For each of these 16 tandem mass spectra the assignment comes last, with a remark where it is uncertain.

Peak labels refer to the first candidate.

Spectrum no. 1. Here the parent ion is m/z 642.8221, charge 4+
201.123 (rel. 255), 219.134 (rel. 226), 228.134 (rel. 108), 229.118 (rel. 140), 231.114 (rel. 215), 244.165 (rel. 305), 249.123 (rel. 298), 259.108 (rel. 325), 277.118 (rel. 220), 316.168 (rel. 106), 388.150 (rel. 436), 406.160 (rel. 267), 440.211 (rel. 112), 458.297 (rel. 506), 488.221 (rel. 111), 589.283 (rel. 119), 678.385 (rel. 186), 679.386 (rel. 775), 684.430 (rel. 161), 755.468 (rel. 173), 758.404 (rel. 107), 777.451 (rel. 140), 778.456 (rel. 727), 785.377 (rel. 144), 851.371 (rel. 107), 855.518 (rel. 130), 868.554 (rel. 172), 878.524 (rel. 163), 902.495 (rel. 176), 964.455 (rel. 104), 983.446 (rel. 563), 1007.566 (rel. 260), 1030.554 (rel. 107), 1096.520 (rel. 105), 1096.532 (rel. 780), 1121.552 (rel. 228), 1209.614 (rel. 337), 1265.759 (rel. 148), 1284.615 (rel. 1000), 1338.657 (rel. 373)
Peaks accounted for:
- b2, 201.123
- y2, 244.165
- y7, 758.404
Candidate peptides:
1. ISTEVGITNVDLSTVDKDQSIAPK with a calcium ion in place of two protons (+37.947 Da) (unlocalised): 30%

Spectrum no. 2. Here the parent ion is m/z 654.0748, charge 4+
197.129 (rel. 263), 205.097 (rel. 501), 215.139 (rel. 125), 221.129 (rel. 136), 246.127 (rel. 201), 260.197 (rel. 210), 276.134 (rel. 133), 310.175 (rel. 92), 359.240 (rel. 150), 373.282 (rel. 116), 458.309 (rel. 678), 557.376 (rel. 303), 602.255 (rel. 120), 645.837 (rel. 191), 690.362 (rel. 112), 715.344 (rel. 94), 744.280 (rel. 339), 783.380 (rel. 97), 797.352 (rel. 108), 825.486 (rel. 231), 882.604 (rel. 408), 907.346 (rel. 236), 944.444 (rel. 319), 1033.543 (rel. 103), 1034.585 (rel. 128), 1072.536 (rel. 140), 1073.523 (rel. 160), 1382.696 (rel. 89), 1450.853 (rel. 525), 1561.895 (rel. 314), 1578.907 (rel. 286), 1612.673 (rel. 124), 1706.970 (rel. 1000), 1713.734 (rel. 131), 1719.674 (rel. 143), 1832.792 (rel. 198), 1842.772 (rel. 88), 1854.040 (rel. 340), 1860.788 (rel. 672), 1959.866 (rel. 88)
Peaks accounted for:
- a2, 221.129
- y3, 359.240
- y4, 458.309
- y5, 557.376
- b5, 602.255
- y13 2+, 690.362
- b6, 715.344
- a17, 1832.792
- b17-H2O, 1842.772
- b17, 1860.788
- b18, 1959.866
Candidate peptides:
1. TFSHELSDFGLESTTGEVPVVAIR and a sodium ion in place of a proton (+21.982 Da), position not fixed by the fragments: 40%

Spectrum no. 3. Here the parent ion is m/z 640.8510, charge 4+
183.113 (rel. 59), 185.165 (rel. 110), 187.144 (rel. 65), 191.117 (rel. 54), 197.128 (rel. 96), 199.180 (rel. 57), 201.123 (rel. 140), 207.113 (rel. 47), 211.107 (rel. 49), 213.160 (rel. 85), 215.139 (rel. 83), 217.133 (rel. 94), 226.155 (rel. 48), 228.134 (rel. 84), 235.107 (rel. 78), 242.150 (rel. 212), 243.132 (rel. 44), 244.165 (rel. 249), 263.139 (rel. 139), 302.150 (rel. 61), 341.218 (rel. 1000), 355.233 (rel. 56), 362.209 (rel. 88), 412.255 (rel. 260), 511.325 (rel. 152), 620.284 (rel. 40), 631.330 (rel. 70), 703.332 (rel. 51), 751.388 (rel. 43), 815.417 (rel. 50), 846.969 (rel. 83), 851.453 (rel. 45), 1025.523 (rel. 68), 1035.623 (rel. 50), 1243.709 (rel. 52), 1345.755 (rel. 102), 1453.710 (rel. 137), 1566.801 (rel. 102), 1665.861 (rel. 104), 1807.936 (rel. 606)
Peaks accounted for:
- internal-VL-CO, 185.165
- internal-TI-CO, 187.144
- internal-TI-H2O, 197.128
- internal-VL, 213.160
- internal-TI, 215.139
- y2-H2O, 226.155
- b3, 242.150
- internal-EL, 243.132
- y2, 244.165
- y3, 341.218
- b4, 355.233
- internal-FTI, 362.209
- y4, 412.255
- y5, 511.325
- internal-PFTIED, 703.332
- y8-NH3, 851.453
- b15, 1807.936
Candidate peptides:
1. AAVLWELH(cam)KPFTIEDIEVAPPK: 20%
2. AAVLWELHKPFTIE(cam)DIEVAPPK: 5%
3. AAVLWE(cam)LHKPFTIEDIEVAPPK: 5%
The doubt is over which residue is modified.

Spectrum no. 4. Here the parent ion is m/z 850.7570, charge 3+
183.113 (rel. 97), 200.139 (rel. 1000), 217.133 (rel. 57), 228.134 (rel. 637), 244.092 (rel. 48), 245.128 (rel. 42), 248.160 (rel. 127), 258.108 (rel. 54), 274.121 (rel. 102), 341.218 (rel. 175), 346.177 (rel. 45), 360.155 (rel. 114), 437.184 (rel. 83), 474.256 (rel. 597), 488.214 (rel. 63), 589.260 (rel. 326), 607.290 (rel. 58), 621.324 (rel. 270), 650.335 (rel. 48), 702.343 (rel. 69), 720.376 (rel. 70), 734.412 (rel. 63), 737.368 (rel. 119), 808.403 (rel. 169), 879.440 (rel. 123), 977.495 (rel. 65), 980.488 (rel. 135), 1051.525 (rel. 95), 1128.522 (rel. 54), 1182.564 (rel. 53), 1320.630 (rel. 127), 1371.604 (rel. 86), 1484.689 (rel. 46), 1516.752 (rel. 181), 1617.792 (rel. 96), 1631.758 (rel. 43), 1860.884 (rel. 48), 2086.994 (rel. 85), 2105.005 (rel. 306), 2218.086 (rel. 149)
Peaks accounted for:
- b7-H2O 2+, 360.155
- y4, 621.324
- y5, 734.412
Candidate peptides:
1. EHPSTANTVDRTNHQKLLM(ox)WR: 30%

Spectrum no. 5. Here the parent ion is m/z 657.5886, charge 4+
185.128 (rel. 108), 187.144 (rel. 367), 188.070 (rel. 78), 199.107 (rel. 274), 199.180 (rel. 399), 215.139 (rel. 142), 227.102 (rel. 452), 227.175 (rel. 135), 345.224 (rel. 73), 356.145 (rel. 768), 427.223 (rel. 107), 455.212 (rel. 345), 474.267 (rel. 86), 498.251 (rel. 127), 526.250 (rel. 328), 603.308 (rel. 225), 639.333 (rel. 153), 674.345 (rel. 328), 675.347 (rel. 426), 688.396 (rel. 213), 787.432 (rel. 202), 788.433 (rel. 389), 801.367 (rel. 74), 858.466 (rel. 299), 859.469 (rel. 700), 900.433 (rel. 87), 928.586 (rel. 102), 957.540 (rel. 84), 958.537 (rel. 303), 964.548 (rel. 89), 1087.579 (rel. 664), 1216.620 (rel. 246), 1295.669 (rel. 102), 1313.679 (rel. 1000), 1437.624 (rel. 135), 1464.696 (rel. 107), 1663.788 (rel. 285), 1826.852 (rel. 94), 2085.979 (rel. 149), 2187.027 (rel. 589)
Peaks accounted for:
- a2, 199.180
- b2, 227.175
- y8-NH3 2+, 474.267
- y6, 688.396
- y15 2+, 900.433
- y8, 964.548
- b13, 1464.696
- b15, 1663.788
- b16, 1826.852
- y18, 2085.979
- y19, 2187.027
Candidate peptides:
1. IITITGTQDQIQNAQYLLQNSVK plus a calcium ion in place of two protons (+37.947 Da), site not determined: 40%

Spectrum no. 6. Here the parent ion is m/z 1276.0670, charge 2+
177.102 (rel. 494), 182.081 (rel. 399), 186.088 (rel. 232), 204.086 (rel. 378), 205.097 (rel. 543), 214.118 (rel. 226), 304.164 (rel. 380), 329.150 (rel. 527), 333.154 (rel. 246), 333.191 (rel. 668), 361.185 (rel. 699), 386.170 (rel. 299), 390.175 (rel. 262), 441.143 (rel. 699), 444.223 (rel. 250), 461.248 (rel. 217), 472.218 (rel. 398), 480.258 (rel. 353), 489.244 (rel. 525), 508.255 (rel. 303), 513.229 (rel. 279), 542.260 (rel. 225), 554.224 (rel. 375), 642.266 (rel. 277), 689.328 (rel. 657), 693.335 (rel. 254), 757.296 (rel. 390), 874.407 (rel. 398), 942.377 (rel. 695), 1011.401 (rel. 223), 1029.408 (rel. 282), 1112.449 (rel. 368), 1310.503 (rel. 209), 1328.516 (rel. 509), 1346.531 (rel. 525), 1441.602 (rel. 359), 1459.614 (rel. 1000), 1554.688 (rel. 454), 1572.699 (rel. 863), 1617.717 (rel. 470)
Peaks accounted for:
- y4, 480.258
Candidate peptides:
1. WSVQSRPSSREGC(cam)YSGC(cam)SSAFR: 30%
2. LDMMPHLETDMIQ(deam)GGVYGSGGGER: 15%

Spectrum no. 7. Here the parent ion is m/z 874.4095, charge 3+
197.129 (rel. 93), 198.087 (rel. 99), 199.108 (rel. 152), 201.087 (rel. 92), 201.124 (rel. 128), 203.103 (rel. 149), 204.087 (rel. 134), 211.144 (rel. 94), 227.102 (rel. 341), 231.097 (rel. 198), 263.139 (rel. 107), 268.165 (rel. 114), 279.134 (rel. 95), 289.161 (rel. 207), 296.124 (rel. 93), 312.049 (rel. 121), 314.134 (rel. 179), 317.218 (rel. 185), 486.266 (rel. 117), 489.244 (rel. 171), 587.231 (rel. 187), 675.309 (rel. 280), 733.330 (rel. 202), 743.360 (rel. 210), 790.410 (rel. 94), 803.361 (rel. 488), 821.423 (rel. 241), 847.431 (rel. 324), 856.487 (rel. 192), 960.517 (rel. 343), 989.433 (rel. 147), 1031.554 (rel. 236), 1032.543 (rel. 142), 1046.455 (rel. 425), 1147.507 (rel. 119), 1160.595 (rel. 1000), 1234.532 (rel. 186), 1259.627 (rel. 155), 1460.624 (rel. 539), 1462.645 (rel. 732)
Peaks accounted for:
- internal-PE-CO, 199.108
- internal-AE, 201.087
- b2, 211.144
- internal-PE, 227.102
- y3, 289.161
- internal-PES-H2O, 296.124
- internal-PES, 314.134
- y5, 489.244
- internal-PESTGD, 587.231
- y7, 675.309
- b9, 790.410
- y9, 803.361
- b10, 847.431
- b11, 960.517
- y11, 989.433
- b12, 1031.554
- y12, 1046.455
- y13, 1147.507
- b13, 1160.595
- y14, 1234.532
- y16, 1460.624
Candidate peptides:
1. LPPGPEGAAGLAEPESTGDAAGGEAEGGR picked at isotope +1: 99%
PTMs: none | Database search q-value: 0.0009 | Taxon: Mus musculus

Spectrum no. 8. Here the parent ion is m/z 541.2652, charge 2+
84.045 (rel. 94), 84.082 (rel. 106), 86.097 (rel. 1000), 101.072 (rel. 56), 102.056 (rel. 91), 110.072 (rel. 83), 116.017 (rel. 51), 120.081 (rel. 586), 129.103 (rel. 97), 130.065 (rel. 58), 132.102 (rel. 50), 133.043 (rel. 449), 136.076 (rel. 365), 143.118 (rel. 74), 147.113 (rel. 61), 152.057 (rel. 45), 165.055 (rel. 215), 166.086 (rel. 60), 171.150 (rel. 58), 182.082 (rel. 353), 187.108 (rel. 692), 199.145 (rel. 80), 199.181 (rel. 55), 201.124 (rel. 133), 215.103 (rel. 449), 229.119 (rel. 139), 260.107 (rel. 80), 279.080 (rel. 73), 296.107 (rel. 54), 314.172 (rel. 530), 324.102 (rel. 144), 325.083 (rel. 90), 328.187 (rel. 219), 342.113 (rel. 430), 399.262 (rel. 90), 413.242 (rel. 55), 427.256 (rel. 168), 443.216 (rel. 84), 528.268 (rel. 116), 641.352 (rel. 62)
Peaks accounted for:
- imm(L/I), 86.097
- imm(C(cam)), 133.043
- imm(Y), 136.076
- internal-VV-CO, 171.150
- y1, 182.082
- a2, 187.108
- internal-VV, 199.145
- internal-DL-CO, 201.124
- b2, 215.103
- internal-DL, 229.119
- internal-VC(cam), 260.107
- b3, 314.172
- y2-H2O, 324.102
- internal-VDL, 328.187
- y2, 342.113
- b4, 413.242
- internal-VVDL, 427.256
- b5, 528.268
- b6, 641.352
Candidate peptides:
1. DVVVDLVC(cam)Y: 99%
PTMs: carbamidomethylation on C8 | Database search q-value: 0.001

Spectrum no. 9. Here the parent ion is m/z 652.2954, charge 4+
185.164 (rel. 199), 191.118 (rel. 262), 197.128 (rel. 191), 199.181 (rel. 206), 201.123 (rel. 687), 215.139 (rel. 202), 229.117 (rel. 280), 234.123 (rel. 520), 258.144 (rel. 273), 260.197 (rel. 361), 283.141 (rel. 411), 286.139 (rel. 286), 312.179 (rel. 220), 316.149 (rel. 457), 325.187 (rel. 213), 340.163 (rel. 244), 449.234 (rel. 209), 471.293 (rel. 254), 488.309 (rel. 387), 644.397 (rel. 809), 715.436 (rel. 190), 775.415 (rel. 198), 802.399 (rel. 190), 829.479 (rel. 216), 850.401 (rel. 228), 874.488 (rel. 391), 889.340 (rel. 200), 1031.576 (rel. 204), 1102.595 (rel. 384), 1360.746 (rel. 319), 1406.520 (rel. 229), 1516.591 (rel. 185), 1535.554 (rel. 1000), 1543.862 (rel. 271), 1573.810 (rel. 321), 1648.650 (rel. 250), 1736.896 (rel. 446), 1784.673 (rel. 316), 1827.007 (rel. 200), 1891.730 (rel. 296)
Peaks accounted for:
- a2, 234.123
- y2, 260.197
- internal-GVE, 286.139
- internal-DSL, 316.149
- y4, 488.309
- y6, 644.397
- y7, 715.436
- y8, 829.479
- b12, 1406.520
- b13, 1535.554
- b14, 1648.650
- b16, 1891.730
Candidate peptides:
1. NFDSLISSNC(cam)TEELENAGVEVLK and a calcium ion in place of two protons (+37.947 Da), position not fixed by the fragments: 40%

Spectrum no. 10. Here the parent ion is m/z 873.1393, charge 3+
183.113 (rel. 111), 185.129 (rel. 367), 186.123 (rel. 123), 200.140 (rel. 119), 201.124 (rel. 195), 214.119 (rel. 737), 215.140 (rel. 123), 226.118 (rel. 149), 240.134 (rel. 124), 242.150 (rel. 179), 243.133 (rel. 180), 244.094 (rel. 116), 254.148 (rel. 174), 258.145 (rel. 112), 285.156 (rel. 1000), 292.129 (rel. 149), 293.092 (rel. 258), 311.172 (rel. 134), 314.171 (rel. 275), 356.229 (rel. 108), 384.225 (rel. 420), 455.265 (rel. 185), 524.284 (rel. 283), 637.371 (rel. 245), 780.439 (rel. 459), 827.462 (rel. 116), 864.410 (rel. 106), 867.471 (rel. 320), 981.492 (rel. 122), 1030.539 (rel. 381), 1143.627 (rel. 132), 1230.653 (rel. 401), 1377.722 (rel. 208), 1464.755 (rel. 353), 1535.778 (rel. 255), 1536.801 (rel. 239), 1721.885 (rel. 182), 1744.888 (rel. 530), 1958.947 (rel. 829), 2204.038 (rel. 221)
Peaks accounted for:
- internal-SL-H2O, 183.113
- a2, 186.123
- internal-SL, 201.124
- b2, 214.119
- internal-IQ, 242.150
- y2-NH3, 258.145
- b3, 285.156
- a4, 356.229
- b4, 384.225
- b5, 455.265
- b6-H2O, 524.284
- b7-H2O, 637.371
- y7, 780.439
- y8, 867.471
- y9, 1030.539
- y10, 1143.627
- y11, 1230.653
- y12, 1377.722
- y13, 1464.755
- y14, 1535.778
- y16, 1721.885
Candidate peptides:
1. (cam)-VGAVASLIQSVASFSIYSPHTGIQK: 75%

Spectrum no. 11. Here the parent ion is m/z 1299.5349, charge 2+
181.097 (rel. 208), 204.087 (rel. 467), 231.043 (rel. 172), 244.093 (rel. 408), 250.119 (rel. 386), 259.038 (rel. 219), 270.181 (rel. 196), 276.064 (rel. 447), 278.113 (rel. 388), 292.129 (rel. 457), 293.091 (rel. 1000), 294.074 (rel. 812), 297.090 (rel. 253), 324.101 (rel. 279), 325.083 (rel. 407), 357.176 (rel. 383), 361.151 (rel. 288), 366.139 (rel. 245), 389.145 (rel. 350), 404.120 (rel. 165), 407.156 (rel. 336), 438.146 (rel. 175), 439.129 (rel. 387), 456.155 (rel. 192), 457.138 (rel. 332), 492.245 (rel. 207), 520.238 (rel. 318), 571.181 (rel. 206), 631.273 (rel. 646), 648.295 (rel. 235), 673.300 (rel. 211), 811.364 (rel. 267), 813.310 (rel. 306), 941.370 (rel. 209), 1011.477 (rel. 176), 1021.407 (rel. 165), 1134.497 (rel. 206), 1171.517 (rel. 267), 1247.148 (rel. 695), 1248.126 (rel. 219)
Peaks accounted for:
- b3, 270.181
- y2-NH3, 276.064
- y2, 293.091
- internal-SIC(cam), 361.151
- y3-H2O, 438.146
- y3-NH3, 439.129
- y3, 456.155
- internal-SLYQ, 492.245
- y4, 571.181
- b6, 673.300
- y6, 813.310
- y7, 941.370
- b9, 1021.407
- b10, 1134.497
Candidate peptides:
1. GIVDQC(cam)C(cam)TSIC(cam)SLYQLEN(deam)YC(cam)N: 90%
PTMs: carbamidomethylation on C6, carbamidomethylation on C7, carbamidomethylation on C11, deamidation on N18 and carbamidomethylation on C20 | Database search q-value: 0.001

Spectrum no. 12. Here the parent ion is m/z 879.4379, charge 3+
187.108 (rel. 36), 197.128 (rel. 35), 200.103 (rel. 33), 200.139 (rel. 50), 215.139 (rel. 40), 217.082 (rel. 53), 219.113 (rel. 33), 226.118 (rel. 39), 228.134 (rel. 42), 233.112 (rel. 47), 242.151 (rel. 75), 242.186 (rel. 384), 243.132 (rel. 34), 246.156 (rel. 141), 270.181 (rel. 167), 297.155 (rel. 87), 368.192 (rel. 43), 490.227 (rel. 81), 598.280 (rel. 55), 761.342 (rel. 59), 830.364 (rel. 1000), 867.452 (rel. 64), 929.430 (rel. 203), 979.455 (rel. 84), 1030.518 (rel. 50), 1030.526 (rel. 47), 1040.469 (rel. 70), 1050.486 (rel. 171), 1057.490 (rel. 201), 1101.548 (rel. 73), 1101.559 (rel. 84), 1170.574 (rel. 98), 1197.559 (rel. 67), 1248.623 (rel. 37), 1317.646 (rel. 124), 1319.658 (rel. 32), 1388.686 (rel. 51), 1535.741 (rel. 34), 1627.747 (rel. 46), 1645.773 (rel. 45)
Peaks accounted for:
- internal-VP, 197.128
- internal-AQ, 200.103
- internal-QV-CO, 200.139
- internal-AF, 219.113
- internal-PQ, 226.118
- internal-QV, 228.134
- internal-IQ, 242.151
- a2, 242.186
- y2, 246.156
- b2, 270.181
- internal-PAQ, 297.155
- internal-PAQA, 368.192
- y4, 490.227
- internal-PAQATE, 598.280
- y7, 830.364
- b8, 867.452
- y8, 929.430
- b9, 1030.518
- y9-NH3, 1040.469
- y9, 1057.490
- b10, 1101.559
- y10, 1170.574
- b11, 1248.623
- y11, 1317.646
- b12, 1319.658
- y12, 1388.686
- y13, 1535.741
Candidate peptides:
1. (cam)-VLPAQATEYAFAFIQVPQDEDAR: 70%

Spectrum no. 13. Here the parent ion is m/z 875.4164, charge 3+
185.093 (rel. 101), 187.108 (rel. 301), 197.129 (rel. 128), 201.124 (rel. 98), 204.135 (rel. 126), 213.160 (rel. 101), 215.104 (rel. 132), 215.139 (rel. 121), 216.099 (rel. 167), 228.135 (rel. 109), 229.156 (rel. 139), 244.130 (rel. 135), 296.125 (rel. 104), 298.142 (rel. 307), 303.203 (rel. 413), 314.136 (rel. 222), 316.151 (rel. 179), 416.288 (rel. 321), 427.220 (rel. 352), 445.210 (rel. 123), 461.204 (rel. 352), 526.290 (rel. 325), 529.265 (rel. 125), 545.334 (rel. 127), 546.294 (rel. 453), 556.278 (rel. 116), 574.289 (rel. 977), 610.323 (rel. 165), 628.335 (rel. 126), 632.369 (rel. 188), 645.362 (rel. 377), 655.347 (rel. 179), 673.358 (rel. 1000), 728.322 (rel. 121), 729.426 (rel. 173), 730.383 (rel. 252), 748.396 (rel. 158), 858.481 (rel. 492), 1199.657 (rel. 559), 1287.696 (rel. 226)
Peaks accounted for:
- y12 2+, 730.383
Candidate peptides:
1. EDLC(cam)SINGAFGHLAIFNSC(cam)LQTR picked at isotope +1: 30%
2. EDLC(cam)SIN(deam)GAFGHLAIFNSC(cam)LQTR: 5%
A deamidated peptide is hard to tell from a heavier isotope of the unmodified one.

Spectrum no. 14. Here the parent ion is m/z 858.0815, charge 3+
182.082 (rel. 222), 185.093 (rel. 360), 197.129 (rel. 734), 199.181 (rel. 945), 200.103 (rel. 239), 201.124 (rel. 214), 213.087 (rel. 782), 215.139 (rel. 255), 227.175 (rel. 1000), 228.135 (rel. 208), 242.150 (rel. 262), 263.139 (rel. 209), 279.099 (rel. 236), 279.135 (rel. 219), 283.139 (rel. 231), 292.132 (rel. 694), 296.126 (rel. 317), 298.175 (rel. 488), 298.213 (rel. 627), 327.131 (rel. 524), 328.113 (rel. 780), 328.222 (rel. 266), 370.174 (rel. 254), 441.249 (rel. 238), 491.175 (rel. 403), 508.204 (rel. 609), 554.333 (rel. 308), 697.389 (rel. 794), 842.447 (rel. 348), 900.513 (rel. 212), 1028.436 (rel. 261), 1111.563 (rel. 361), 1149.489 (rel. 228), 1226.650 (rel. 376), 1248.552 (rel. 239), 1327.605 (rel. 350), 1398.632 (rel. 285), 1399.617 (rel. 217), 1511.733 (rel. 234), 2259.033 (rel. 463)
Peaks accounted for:
- y1, 182.082
- a2, 199.181
- internal-AAG, 200.103
- b2, 227.175
- internal-AAV, 242.150
- y2-NH3, 279.099
- y2, 296.126
- b3, 298.213
- internal-PDN, 327.131
- internal-DPD, 328.113
- y4-NH3, 491.175
- y4, 508.204
- b6, 554.333
Candidate peptides:
1. LLAAGQLADALSQFHAAVDGDPDNY: 90%
PTMs: none | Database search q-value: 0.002 | Taxon: Mus musculus

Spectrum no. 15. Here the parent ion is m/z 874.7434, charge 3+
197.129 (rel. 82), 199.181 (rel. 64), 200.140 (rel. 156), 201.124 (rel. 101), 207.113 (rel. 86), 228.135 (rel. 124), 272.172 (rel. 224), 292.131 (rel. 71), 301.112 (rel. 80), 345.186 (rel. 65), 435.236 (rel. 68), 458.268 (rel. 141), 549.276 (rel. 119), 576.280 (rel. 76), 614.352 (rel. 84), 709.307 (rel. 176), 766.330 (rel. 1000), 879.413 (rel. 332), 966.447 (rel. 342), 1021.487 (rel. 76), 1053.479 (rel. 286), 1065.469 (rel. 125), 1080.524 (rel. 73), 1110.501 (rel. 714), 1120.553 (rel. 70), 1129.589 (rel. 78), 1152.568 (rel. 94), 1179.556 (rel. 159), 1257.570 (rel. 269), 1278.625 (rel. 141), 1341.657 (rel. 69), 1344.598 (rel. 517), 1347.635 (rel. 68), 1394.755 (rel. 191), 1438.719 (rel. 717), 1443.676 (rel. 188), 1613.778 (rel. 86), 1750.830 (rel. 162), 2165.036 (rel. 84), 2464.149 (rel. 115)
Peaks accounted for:
- internal-QV-CO, 200.140
- internal-SL, 201.124
- internal-QV, 228.135
- y2, 272.172
- internal-SFG, 292.131
- internal-N(deam)GQ, 301.112
- y3, 435.236
- y4, 549.276
- y5, 709.307
- y6, 766.330
- y7, 879.413
- y8, 966.447
- y9, 1053.479
- y10, 1110.501
- b11, 1179.556
- y11, 1257.570
- b12, 1278.625
- y12, 1344.598
- b13-H2O, 1347.635
- y13, 1443.676
- y15, 1613.778
- y16, 1750.830
- y22, 2464.149
Candidate peptides:
1. ASN(deam)GQWQVHGIVSFGSSLGC(cam)NYPR: 75%
2. ASNGQWQ(deam)VHGIVSFGSSLGC(cam)NYPR: 15%
3. ASNGQ(deam)WQVHGIVSFGSSLGC(cam)NYPR: 10%
The doubt is over which residue is modified.
Taxon: Mus musculus

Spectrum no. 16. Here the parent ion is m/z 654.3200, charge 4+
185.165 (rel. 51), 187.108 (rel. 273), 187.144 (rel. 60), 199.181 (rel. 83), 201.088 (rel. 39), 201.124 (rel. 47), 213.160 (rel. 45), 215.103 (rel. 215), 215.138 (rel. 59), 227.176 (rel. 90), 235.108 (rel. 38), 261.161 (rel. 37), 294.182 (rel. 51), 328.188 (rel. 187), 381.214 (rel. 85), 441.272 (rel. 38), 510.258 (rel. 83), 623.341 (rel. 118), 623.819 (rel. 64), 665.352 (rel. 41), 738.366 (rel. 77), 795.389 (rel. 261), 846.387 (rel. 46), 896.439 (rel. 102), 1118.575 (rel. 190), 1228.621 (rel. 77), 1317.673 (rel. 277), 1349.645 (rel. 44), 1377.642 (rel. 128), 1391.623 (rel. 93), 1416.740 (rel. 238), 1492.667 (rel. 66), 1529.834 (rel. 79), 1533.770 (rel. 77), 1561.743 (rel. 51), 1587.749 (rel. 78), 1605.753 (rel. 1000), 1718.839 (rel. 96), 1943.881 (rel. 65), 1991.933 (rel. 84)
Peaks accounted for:
- internal-LV-CO, 185.165
- a2, 187.144
- internal-LV, 213.160
- b2, 215.138
- internal-SF, 235.108
- y2, 294.182
- y3, 381.214
- y4, 510.258
- y5, 623.341
- y6, 738.366
- y7, 795.389
- y8, 896.439
- a13, 1349.645
- b13, 1377.642
- b15-H2O, 1587.749
- b15, 1605.753
- b16, 1718.839
- b19, 1991.933
Candidate peptides:
1. LTLVC(cam)STAPGPLELDLTGDLESFK with a calcium ion in place of two protons (+37.947 Da); the site is not settled: 40%

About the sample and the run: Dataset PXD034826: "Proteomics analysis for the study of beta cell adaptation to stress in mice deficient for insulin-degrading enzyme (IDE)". This one is from Mus musculus. Protease for the digest: trypsin. Instrument | timsTOF. Note that fragments of known charge are reported as if singly charged.